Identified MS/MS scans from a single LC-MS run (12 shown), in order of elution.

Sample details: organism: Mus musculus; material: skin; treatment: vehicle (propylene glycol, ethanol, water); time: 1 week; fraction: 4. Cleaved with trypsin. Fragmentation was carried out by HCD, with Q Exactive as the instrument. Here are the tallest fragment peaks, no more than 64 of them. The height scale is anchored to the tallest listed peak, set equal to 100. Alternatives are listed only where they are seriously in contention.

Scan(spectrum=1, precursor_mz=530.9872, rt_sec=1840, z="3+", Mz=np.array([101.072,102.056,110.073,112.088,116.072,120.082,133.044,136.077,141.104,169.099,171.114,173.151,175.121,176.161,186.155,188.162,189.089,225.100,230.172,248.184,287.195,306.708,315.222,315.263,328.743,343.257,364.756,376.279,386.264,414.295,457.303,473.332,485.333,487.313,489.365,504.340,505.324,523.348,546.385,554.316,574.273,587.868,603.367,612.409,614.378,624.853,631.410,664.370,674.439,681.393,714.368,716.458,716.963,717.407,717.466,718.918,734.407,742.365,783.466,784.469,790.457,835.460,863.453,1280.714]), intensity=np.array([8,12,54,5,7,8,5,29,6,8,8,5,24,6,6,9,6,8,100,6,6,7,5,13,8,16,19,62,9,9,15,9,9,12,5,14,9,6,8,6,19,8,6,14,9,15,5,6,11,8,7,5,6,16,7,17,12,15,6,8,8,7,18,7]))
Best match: [TMT6plex]-INYGGEVPK[TMT6plex]R
Match confidence: secure, 98%
Also possible: none
Modified residues: a TMT 6/10/11-plex tag on the N-terminus and a TMT 6/10/11-plex tag on K9
Matched intensity: 38%
Backbone bonds with an ion: 6 of 9
Peak labels:
175.121 y1
315.222 y3^2
364.756 y4^2
624.853 y9^2
343.257 b1
457.303 b2
734.407 b5
863.453 b6
612.409 y3-17
306.708 y3-17^2
315.263 a1
835.460 a6
102.056 imm(E)
112.088 imm(R-17)
136.077 imm(Y)
230.172 whole tag

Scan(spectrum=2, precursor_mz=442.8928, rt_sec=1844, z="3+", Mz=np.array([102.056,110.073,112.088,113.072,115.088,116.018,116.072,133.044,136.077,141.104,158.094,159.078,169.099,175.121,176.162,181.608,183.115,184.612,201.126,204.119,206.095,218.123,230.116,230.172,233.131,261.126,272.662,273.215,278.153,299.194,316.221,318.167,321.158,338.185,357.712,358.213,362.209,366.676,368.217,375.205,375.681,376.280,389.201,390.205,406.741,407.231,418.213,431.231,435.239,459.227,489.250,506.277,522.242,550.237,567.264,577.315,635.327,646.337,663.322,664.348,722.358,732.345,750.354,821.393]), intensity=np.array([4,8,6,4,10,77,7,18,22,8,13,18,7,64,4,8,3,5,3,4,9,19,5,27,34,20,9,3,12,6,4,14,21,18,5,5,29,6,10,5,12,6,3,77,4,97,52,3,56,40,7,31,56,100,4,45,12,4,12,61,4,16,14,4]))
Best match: [TMT6plex]-C[Carbamidomethyl]C[Carbamidomethyl]ISAAPYR
Match confidence: secure, 99%
Also possible: none
Modified residues: a TMT 6/10/11-plex tag on the N-terminus, carbamidomethylation on C1 and carbamidomethylation on C2
Matched intensity: 70%
Backbone bonds with an ion: 8 of 8
Peak labels:
175.121 y1
338.185 y2
435.239 y3
218.123 y3^2
506.277 y4
577.315 y5
664.348 y6
390.205 b1
550.237 b2
663.322 b3
750.354 b4
821.393 b5
158.094 y1-17
321.158 y2-17
418.213 y3-17
489.250 y4-17
646.337 y6-18
732.345 b4-18
362.209 a1
522.242 a2
635.327 a3
722.358 a4
141.104 AP-28 internal
159.078 SA internal
169.099 AP internal
183.115 IS-18 internal
201.126 IS internal
230.116 SAA internal
233.131 PY-28 internal
261.126 PY internal
112.088 imm(R-17)
133.044 imm(C(cam))
136.077 imm(Y)
230.172 whole tag

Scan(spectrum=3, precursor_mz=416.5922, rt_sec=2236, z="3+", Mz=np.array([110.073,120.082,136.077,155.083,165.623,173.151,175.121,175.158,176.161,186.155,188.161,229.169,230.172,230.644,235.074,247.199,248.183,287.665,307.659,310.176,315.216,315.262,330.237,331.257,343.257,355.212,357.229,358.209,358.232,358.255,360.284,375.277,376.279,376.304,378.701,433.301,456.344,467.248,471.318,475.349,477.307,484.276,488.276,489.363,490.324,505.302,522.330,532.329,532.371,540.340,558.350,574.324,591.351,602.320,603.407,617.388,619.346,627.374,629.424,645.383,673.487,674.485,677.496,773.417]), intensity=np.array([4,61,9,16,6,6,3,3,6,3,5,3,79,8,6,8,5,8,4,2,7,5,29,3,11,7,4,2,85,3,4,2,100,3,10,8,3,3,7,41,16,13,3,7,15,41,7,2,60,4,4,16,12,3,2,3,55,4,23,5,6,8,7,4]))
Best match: [TMT6plex]-QFNPGVK[TMT6plex]
Match confidence: secure, 99%
Also possible: none
Modified residues: a TMT 6/10/11-plex tag on the N-terminus and a TMT 6/10/11-plex tag on K7
Matched intensity: 71%
Backbone bonds with an ion: 6 of 6
Peak labels:
376.279 y1
475.349 y2
532.371 y3
629.424 y4
315.216 y4^2
358.232 b1
505.302 b2
619.346 b3
773.417 b5
488.276 b2-17
602.320 b3-17
330.237 a1
477.307 a2
591.351 a3
155.083 PG internal
120.082 imm(F)
230.172 whole tag

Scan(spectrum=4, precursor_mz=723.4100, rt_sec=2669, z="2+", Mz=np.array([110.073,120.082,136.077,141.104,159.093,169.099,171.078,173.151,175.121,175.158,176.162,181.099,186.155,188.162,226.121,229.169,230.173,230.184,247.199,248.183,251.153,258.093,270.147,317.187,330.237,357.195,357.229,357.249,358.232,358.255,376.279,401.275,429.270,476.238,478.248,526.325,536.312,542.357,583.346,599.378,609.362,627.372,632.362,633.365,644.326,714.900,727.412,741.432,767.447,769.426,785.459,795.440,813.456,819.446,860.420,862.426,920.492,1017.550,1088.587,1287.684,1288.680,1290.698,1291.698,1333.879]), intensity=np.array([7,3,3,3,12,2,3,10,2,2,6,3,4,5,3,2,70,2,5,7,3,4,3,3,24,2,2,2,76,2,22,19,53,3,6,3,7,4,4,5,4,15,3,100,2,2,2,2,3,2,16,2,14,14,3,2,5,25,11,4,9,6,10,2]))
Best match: [TMT6plex]-QAPTWPC[Carbamidomethyl]K[TMT6plex]
Match confidence: secure, 99%
Also possible: none
Modified residues: a TMT 6/10/11-plex tag on the N-terminus, carbamidomethylation on C7 and a TMT 6/10/11-plex tag on K8
Matched intensity: 78%
Backbone bonds with an ion: 7 of 7
Peak labels:
376.279 y1
536.312 y2
633.365 y3
819.446 y4
920.492 y5
1017.550 y6
1088.587 y7
358.232 b1
429.270 b2
526.325 b3
627.372 b4
813.456 b5
609.362 b4-18
795.440 b5-18
330.237 a1
401.275 a2
599.378 a4
785.459 a5
714.900 precursor-17^2
141.104 AP-28 internal
169.099 AP internal
258.093 PC[Carbamidomethyl] internal
270.147 APT internal
159.093 imm(W)
230.173 whole tag

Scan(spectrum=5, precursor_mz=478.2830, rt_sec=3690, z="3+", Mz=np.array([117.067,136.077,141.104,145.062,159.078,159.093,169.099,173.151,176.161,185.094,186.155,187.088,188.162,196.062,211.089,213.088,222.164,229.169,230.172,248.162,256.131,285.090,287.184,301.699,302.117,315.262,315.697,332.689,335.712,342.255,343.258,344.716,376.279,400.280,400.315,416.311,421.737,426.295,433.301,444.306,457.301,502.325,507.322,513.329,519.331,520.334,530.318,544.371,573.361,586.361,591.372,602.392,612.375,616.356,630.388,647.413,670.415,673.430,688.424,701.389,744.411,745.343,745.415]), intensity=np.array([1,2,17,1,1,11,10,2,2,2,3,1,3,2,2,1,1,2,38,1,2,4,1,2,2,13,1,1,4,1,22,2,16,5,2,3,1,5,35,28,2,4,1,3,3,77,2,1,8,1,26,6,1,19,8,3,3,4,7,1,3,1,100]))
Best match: [TMT6plex]-LTWDPASGK[TMT6plex]
Match confidence: secure, 99%
Also possible: none
Modified residues: a TMT 6/10/11-plex tag on the N-terminus and a TMT 6/10/11-plex tag on K9
Matched intensity: 85%
Backbone bonds with an ion: 8 of 8
Peak labels:
376.279 y1
433.301 y2
520.334 y3
591.372 y4
688.424 y5
344.716 y5^2
343.258 b1
444.306 b2
630.388 b3
745.415 b4
502.325 y3-18
573.361 y4-18
287.184 y4-18^2
670.415 y5-18
335.712 y5-18^2
426.295 b2-18
612.375 b3-18
315.262 a1
416.311 a2
602.392 a3
117.067 SG-28 internal
141.104 PA-28 internal
145.062 SG internal
159.078 AS internal
169.099 PA internal
185.094 DP-28 internal
213.088 DP internal
256.131 PAS internal
302.117 WD internal
159.093 imm(W)
230.172 whole tag

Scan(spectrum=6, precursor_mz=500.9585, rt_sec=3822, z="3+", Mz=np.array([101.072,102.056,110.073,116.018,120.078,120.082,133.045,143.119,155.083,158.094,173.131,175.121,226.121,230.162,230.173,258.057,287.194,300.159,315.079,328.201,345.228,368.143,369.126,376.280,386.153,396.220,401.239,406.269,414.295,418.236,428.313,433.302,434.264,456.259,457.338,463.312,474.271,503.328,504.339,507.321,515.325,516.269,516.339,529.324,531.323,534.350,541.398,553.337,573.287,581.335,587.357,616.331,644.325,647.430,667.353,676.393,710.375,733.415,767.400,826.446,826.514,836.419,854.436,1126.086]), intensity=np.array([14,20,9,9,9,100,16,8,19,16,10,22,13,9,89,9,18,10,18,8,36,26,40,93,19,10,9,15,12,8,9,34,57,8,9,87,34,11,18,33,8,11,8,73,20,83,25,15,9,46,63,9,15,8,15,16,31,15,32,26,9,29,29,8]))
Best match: [TMT6plex]-GFFEGSIASK[TMT6plex]
Match confidence: secure, 99%
Also possible: none
Modified residues: a TMT 6/10/11-plex tag on the N-terminus and a TMT 6/10/11-plex tag on K10
Matched intensity: 48%
Backbone bonds with an ion: 9 of 9
Peak labels:
376.280 y1
463.312 y2
534.350 y3
647.430 y4
287.194 b1
434.264 b2
581.335 b3
710.375 b4
767.400 b5
854.436 b6
516.339 y3-18
836.419 b6-18
406.269 a2
553.337 a3
102.056 imm(E)
120.082 imm(F)
230.173 whole tag

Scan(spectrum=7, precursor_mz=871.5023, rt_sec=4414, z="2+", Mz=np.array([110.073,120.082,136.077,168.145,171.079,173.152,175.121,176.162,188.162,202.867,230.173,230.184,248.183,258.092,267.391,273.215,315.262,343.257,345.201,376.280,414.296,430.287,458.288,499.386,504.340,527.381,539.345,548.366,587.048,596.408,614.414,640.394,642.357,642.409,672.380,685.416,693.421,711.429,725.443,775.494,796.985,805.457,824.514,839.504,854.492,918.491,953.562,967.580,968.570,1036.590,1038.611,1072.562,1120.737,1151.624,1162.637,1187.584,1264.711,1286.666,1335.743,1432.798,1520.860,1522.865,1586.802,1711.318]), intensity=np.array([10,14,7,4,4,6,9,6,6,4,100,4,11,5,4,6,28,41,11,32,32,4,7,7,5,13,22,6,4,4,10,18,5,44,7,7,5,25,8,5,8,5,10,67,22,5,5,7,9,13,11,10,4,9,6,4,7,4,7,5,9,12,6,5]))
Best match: [TMT6plex]-LALDM[Oxidation]EIATYK[TMT6plex]
Match confidence: secure, 99%
Also possible: none
Modified residues: a TMT 6/10/11-plex tag on the N-terminus, oxidation on M5 and a TMT 6/10/11-plex tag on K11
Matched intensity: 68%
Backbone bonds with an ion: 10 of 10
Peak labels:
376.280 y1
539.345 y2
640.394 y3
711.429 y4
824.514 y5
953.562 y6
343.257 b1
414.296 b2
527.381 b3
642.409 b4
918.491 b6
693.421 y4-18
1151.624 y8-64
1264.711 y9-64
1335.743 y10-64
725.443 b5-64
854.492 b6-64
967.580 b7-64
1038.611 b8-64
315.262 a1
499.386 a3
614.414 a4
839.504 precursor-64^2
136.077 imm(Y)
230.173 whole tag

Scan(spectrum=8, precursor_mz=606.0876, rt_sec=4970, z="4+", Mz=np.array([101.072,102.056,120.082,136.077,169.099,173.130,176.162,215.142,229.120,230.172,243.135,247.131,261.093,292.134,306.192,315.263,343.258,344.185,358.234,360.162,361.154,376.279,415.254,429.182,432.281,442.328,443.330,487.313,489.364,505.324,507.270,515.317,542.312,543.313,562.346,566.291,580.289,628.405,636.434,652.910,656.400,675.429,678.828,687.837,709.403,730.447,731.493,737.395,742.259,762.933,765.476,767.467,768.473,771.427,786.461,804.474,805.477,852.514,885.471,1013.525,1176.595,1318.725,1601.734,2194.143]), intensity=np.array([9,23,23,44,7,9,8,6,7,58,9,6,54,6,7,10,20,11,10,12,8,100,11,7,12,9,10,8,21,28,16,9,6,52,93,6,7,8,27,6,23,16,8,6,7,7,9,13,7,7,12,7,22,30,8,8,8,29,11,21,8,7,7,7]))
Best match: [TMT6plex]-QGQIDNQYQSLLELGEK[TMT6plex]
Match confidence: secure, 99%
Also possible: none
Modified residues: a TMT 6/10/11-plex tag on the N-terminus and a TMT 6/10/11-plex tag on K17
Matched intensity: 57%
Backbone bonds with an ion: 13 of 16
Peak labels:
376.279 y1
505.324 y2
562.346 y3
675.429 y4
804.474 y5
358.234 b1
415.254 b2
543.313 b3
656.400 b4
771.427 b5
885.471 b6
1013.525 b7
1176.595 b8
487.313 y2-18
786.461 y5-18
515.317 a3
628.405 a4
215.142 LE-28 internal
229.120 ID internal
243.135 LE internal
292.134 QY internal
101.072 imm(Q)
102.056 imm(E)
136.077 imm(Y)
230.172 whole tag
805.477 y5 isotope

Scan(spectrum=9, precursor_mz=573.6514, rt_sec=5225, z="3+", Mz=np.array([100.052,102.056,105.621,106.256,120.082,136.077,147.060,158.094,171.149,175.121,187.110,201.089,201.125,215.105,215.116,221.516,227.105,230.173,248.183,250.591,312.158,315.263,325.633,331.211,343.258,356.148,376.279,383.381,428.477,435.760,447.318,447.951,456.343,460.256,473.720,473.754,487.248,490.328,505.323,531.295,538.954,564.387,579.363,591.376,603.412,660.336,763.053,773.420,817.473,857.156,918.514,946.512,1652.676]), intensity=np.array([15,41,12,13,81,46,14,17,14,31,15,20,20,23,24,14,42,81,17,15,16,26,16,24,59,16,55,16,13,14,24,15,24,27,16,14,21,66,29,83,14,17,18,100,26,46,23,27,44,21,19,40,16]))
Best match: [TMT6plex]-IFTPEELEAEVGR
Match confidence: secure, 99%
Also possible: none
Modified residues: a TMT 6/10/11-plex tag on the N-terminus
Matched intensity: 58%
Backbone bonds with an ion: 10 of 12
Peak labels:
175.121 y1
331.211 y3
460.256 y4
531.295 y5
660.336 y6
773.420 y7
343.258 b1
490.328 b2
591.376 b3
817.473 b5
946.512 b6
158.094 y1-17
215.116 y2-17
315.263 a1
201.089 EA internal
227.105 PE internal
356.148 PEE internal
102.056 imm(E)
120.082 imm(F)
230.173 whole tag

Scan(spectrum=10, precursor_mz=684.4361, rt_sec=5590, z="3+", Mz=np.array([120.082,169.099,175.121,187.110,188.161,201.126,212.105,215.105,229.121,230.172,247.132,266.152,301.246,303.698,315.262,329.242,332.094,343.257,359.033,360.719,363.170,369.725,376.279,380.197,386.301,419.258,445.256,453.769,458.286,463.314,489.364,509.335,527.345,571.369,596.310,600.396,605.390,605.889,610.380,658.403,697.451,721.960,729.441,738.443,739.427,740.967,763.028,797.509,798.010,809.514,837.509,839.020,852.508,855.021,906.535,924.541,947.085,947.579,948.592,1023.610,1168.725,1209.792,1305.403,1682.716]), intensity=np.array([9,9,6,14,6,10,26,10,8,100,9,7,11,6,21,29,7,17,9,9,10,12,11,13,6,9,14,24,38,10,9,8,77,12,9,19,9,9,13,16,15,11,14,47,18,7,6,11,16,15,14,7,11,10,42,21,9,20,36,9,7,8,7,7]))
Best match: [TMT6plex]-IDLSAIK[TMT6plex]IEFSK[TMT6plex]
Match confidence: secure, 99%
Also possible: none
Modified residues: a TMT 6/10/11-plex tag on the N-terminus, a TMT 6/10/11-plex tag on K7 and a TMT 6/10/11-plex tag on K12
Matched intensity: 38%
Backbone bonds with an ion: 11 of 11
Peak labels:
376.279 y1
463.314 y2
610.380 y3
739.427 y4
852.508 y5
605.390 y6^2
697.451 y8^2
740.967 y9^2
797.509 y10^2
855.021 y11^2
343.257 b1
458.286 b2
571.369 b3
658.403 b4
729.441 b5
600.396 b7^2
315.262 a1
120.082 imm(F)
230.172 whole tag
605.889 y6^2 isotope
798.010 y10^2 isotope

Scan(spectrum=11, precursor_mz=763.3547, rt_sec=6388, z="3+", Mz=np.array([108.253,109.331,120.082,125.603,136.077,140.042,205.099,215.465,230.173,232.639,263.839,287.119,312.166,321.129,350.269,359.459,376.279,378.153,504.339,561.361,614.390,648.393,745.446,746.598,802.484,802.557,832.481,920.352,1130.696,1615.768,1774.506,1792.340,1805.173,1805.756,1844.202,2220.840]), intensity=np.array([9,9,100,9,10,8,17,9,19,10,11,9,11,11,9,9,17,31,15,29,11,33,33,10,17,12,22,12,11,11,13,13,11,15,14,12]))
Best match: [Acetyl]-MFGAGDEDDTDFLSPSGGAK[TMT6plex]
Match confidence: probable, 90%
Also possible: none
Modified residues: acetylation on the N-terminus and a TMT 6/10/11-plex tag on K20
Matched intensity: 54%
Backbone bonds with an ion: 8 of 19
Peak labels:
376.279 y1
504.339 y3
561.361 y4
648.393 y5
745.446 y6
832.481 y7
321.129 b2
378.153 b3
205.099 FG internal
120.082 imm(F)
230.173 whole tag

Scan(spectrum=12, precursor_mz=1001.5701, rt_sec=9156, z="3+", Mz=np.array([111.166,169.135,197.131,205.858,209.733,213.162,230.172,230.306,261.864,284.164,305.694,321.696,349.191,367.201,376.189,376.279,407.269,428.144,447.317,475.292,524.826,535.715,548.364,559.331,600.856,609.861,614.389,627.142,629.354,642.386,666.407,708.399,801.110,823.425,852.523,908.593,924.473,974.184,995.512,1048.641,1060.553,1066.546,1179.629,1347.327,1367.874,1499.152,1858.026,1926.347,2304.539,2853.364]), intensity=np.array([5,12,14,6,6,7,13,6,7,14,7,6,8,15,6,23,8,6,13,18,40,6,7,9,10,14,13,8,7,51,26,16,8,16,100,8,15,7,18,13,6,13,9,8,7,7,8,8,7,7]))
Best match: [TMT6plex]-AQNVPLPVSTLVEFVIAATDC[Carbamidomethyl]TAK[TMT6plex]
Match confidence: secure, 99%
Also possible: none
Modified residues: a TMT 6/10/11-plex tag on the N-terminus, carbamidomethylation on C21 and a TMT 6/10/11-plex tag on K24
Matched intensity: 57%
Backbone bonds with an ion: 12 of 23
Peak labels:
376.279 y1
447.317 y2
548.364 y3
708.399 y4
823.425 y5
924.473 y6
995.512 y7
1066.546 y8
1179.629 y9
642.386 b4
852.523 b6
1048.641 b8
614.389 a4
169.135 VP-28 internal
197.131 VP internal
213.162 LV internal
284.164 PVS internal
376.189 VEF internal
407.269 VPLP internal
230.172 whole tag